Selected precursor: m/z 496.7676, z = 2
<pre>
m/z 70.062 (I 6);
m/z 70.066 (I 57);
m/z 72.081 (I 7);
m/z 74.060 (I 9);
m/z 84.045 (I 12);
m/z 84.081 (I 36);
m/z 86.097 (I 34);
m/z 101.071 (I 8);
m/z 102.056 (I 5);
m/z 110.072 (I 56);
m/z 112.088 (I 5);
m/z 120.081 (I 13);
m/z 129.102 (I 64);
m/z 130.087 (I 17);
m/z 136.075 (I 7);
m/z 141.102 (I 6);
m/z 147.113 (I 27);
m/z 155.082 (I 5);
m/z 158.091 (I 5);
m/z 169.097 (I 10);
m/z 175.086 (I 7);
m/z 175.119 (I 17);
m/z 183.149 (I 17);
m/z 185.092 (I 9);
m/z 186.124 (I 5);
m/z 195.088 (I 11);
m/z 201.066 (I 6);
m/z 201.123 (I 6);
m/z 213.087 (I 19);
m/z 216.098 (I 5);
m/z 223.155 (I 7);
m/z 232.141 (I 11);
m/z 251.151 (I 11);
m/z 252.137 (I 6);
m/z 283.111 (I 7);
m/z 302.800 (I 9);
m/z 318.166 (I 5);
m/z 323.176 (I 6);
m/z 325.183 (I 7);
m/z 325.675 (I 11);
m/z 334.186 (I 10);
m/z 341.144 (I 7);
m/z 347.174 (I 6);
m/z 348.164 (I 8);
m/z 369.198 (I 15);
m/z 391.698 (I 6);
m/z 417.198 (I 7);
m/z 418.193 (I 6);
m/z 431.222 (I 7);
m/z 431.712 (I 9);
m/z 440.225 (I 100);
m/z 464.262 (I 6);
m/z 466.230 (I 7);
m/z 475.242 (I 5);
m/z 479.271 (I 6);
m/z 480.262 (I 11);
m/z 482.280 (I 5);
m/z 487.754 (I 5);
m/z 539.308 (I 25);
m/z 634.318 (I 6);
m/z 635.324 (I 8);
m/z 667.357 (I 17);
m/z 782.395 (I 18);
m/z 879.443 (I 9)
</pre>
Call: LPDQGIHGR, 0.99
Modified residues: none | Formula: C42H69N15O13 | Calculated mass: 991.5199 Da | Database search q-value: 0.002 | Protein match: Tissue-type plasminogen activator (Plat, P11214) | Position in protein: 18-26 | Protein's organism: Mus musculus | Precursor neutral mass: 991.521 Da | Peptide ends: one end was not made by the enzyme | Stretches of unproven order: none
What each peak is:
imm(P)	70.066
imm(Q-NH3)	84.045
imm(L/I)	86.097
imm(Q)	101.071
imm(H)	110.072
imm(R-NH3)	112.088
y1-NH3	158.091
y1	175.119
a2	183.149
int(PD-CO)	185.092
int(HG)	195.088
int(PD)	213.087
int(IH-CO)	223.155
y2	232.141
int(IH)	251.151
y6-NH3^2+	325.675
y6^2+	334.186
int(PDQ)	341.144
y3	369.198
y7^2+	391.698
y8-H2O^2+	431.222
y8-NH3^2+	431.712
y8^2+	440.225
y4	482.280
precursor-H2O^2+	487.754
y5	539.308
y6	667.357
y7	782.395
y8	879.443

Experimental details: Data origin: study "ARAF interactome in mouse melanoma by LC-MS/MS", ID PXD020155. The sample under study is from Mus musculus. The sample: strain: NRAS-mutated mouse melanoma cells; material: cultured melanoma cells; medium: HAM F-12 with 10% fetal bovine serum; extract: anti-ARAF immunoprecipitation, on-bead tryptic digest. The proteins underwent trypsin digestion. For these measurements the instrument was Q Exactive HF-X and fragmentation was done by HCD.